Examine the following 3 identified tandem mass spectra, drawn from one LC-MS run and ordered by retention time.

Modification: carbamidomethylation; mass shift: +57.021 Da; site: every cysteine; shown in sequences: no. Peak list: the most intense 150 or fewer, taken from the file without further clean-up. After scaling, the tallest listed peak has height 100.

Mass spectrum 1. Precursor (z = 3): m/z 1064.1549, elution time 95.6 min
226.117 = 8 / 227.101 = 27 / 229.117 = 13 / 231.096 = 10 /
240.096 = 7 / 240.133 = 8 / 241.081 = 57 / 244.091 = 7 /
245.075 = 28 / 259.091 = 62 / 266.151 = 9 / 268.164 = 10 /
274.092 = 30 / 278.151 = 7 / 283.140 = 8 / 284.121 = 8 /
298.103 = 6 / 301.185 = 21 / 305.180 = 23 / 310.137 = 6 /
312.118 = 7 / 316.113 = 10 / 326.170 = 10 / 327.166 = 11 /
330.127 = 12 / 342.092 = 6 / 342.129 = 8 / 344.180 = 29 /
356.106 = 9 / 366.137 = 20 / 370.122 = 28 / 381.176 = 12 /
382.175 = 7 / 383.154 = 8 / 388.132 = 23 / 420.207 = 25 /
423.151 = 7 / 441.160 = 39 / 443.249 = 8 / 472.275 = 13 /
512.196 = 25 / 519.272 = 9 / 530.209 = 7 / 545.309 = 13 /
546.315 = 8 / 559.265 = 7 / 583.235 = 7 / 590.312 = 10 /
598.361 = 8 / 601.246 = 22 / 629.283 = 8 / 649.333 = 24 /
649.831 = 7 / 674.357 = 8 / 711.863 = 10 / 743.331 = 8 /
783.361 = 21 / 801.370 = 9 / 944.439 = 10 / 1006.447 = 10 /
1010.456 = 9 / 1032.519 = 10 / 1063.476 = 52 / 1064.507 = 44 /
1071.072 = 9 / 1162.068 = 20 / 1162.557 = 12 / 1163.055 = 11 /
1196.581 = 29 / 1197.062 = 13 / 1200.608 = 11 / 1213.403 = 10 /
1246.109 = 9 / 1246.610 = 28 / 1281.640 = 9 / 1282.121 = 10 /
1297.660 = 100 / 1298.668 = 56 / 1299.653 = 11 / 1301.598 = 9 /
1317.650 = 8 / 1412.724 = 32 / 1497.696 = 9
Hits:
- EEEAAAVS(+79.97)PVEEGEEQKPPAAEELAVDTGK via the M+1 peak (prob. 90%)
Chemical formula: C131H210N33O57P | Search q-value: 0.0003 | Organism: Macaca mulatta
What each peak is: internal-VE = 229.117; a2 = 231.096; internal-PAA = 240.133; b2-H2O = 241.081; b2 = 259.091; internal-PPA = 266.151; internal-EEG-H2O = 298.103; y3 = 305.180; internal-EEA-H2O = 312.118; internal-EEG = 316.113; internal-PVE = 326.170; internal-EEA = 330.127; b3-H2O = 370.122; b3 = 388.132; y4 = 420.207; b4-H2O = 441.160; b5-H2O = 512.196; y5 = 519.272; b5 = 530.209; b6-H2O = 583.235; y6 = 590.312; b6 = 601.246; y13++ = 649.333; y13++ M+1 = 649.831; y10 = 1032.519; y22++ = 1162.068; y23-H3PO4++ = 1196.581; y12 = 1200.608; y24-H3PO4++ = 1246.109; y24-H3PO4++ M+1 = 1246.610; y25-H3PO4++ = 1281.640; y13 = 1297.660; y13 M+1 = 1298.668

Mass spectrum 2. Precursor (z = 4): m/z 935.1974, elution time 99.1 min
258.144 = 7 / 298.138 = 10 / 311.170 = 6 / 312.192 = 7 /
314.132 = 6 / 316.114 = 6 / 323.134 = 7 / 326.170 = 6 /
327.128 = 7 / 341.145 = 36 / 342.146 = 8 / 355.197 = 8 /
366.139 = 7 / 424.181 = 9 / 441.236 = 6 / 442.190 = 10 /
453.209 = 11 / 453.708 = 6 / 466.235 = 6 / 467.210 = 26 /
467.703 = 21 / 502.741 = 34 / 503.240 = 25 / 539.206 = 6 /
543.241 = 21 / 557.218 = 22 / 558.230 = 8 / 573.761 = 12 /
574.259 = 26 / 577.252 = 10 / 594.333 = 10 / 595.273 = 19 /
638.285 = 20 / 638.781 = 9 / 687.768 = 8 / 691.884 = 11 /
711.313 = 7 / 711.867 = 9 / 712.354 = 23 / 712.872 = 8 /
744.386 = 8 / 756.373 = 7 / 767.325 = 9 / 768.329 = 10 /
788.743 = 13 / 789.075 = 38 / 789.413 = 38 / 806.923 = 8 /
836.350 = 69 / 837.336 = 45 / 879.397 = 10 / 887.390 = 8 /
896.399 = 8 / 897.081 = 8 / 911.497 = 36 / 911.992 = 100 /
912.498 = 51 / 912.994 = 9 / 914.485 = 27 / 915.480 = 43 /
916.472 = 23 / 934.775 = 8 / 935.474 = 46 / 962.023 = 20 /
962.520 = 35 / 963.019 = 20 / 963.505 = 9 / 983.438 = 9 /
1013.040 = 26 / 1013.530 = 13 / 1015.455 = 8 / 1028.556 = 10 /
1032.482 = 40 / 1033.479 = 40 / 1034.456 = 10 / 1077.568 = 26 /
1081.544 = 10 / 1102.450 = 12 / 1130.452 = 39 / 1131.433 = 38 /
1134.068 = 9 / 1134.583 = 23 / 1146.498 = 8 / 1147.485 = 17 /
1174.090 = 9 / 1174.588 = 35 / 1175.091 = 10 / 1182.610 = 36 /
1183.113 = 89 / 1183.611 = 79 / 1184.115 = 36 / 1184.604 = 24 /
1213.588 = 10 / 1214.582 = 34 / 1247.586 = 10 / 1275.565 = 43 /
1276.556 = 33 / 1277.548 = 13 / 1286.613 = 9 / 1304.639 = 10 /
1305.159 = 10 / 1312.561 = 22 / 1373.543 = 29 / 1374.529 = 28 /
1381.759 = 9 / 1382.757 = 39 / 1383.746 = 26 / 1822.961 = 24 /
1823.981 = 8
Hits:
- ITNHEDGS(+79.97)PVNEPNETTPLTEPEKLPLKEEN(+0.98)GK (prob. 90%)
Chemical formula: C156H250N41O63P
What each peak is: internal-EK = 258.144; b3-H2O = 311.170; internal-TPL = 312.192; internal-NEP-H2O = 323.134; internal-NEP = 341.145; internal-NEP M+1 = 342.146; internal-PEK = 355.197; internal-PLTE = 441.236; internal-PNET = 442.190; b4 = 466.235; b9-H3PO4++ = 467.210; internal-PNETT = 543.241; b10-NH3++ = 557.218; b11-H3PO4++ = 573.761; y5 = 577.252; b5 = 595.273; b12-H3PO4++ = 638.285; b12-H3PO4++ M+1 = 638.781; y12++ = 691.884; internal-PLKEEN(+0.98) = 712.354; b7 = 767.325; y21+++ = 789.075; y21+++ M+1 = 789.413; y14++ = 806.923; b8-H3PO4 = 836.350; y16++ = 911.992; y16++ M+1 = 912.498; y16++ M+2 = 912.994; y8 = 915.480; y17++ = 962.520; y17++ M+1 = 963.019; y18++ = 1013.040; y9 = 1028.556; b10-H3PO4 = 1032.482; b10-H3PO4 M+1 = 1033.479; y19++ = 1077.568; a10 = 1102.450; b10 = 1130.452; y20++ = 1134.583; b11-H3PO4 = 1146.498; y21-H2O++ = 1174.090; y21-NH3++ = 1174.588; y21-NH3++ M+1 = 1175.091; y21++ = 1183.113; y21++ M+1 = 1183.611; y21++ M+2 = 1184.115; b12-H3PO4 = 1275.565; y23++ = 1304.639; b12 = 1373.543; y12 = 1382.757; y16 = 1822.961

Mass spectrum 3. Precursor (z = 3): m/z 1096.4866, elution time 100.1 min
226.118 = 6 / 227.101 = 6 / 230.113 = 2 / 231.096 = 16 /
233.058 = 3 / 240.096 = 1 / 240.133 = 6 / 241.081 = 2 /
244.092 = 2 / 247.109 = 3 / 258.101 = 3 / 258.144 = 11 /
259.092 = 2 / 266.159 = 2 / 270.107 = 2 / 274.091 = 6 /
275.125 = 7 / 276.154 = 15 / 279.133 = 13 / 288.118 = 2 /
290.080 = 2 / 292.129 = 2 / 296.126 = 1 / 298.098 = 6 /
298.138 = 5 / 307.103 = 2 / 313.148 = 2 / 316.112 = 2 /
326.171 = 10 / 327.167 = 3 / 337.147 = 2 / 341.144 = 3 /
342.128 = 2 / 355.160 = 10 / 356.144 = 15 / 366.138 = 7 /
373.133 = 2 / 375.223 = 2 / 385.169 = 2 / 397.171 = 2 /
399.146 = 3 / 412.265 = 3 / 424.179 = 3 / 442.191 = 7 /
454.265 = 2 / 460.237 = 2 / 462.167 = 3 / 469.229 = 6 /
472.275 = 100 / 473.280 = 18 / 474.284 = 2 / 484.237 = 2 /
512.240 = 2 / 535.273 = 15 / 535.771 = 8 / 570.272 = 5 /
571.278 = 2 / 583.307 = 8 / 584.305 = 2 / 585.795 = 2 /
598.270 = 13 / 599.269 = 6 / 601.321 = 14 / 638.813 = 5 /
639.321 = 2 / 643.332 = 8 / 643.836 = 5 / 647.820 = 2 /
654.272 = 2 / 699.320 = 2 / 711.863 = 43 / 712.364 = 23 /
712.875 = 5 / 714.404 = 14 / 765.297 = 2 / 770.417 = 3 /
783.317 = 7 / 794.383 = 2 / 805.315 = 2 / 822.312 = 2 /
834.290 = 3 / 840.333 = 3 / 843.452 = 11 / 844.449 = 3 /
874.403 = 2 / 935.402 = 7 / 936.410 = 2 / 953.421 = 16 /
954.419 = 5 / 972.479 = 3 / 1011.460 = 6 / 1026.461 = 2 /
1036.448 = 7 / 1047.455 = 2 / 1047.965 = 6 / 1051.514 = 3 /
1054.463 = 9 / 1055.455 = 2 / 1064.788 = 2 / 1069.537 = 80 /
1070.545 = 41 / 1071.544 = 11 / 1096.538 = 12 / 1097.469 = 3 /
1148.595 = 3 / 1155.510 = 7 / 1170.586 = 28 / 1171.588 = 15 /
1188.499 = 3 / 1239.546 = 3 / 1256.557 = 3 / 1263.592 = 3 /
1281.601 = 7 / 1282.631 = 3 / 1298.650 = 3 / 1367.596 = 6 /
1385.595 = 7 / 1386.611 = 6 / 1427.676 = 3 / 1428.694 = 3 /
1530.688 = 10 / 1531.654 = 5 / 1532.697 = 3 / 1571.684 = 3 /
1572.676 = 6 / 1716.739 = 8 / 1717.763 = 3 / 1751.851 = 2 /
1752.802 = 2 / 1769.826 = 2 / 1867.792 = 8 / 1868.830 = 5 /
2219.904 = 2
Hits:
- PAESPDEGITTTEGEGECEQTPEELEPVEK (prob. 95%)
Chemical formula: C135H211N33O60S | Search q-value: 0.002
What each peak is: internal-PE = 227.101; internal-QT = 230.113; internal-TE = 231.096; internal-EE-H2O = 241.081; internal-GEG = 244.092; y2-H2O = 258.144; internal-EE = 259.092; internal-AES-H2O = 270.107; y2 = 276.154; internal-AES = 288.118; internal-EC = 290.080; b3 = 298.138; internal-EGE = 316.112; internal-EPV = 326.171; internal-QTP = 327.167; internal-PDE = 342.128; internal-PEE = 356.144; internal-EGEG = 373.133; y3 = 375.223; b4 = 385.169; y4-H2O = 454.265; internal-PEEL = 469.229; y4 = 472.275; y4 M+1 = 473.280; y4 M+2 = 474.284; y9++ = 535.273; y9++ M+1 = 535.771; y5-H2O = 583.307; y5-H2O M+1 = 584.305; y10++ = 585.795; internal-PEELE = 598.270; internal-PEELE M+1 = 599.269; y5 = 601.321; y6 = 714.404; b8-H2O = 765.297; b8 = 783.317; y7 = 843.452; y7 M+1 = 844.449; y8 = 972.479; y18-NH3++ = 1036.448; y9-H2O = 1051.514; y9 = 1069.537; y9 M+1 = 1070.545; y9 M+2 = 1071.544; y10 = 1170.586; y10 M+1 = 1171.588; y11-NH3 = 1281.601; y11 = 1298.650; b14-H2O = 1367.596; b14 = 1385.595; y12 = 1427.676; b16 = 1571.684; y14 = 1716.739

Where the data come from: Species listed for the study: Macaca mulatta and Rattus norvegicus. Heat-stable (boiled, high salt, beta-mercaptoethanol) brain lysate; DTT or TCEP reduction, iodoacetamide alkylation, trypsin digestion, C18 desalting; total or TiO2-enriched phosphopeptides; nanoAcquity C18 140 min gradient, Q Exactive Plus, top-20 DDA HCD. Conditions of this sample: material: dorsolateral prefrontal cortex; time: 19.5 years of age; age group: aged, low tau phosphorylation; extract: heat-stable fraction, TiO2 phosphopeptide enrichment. The proteins underwent trypsin digestion.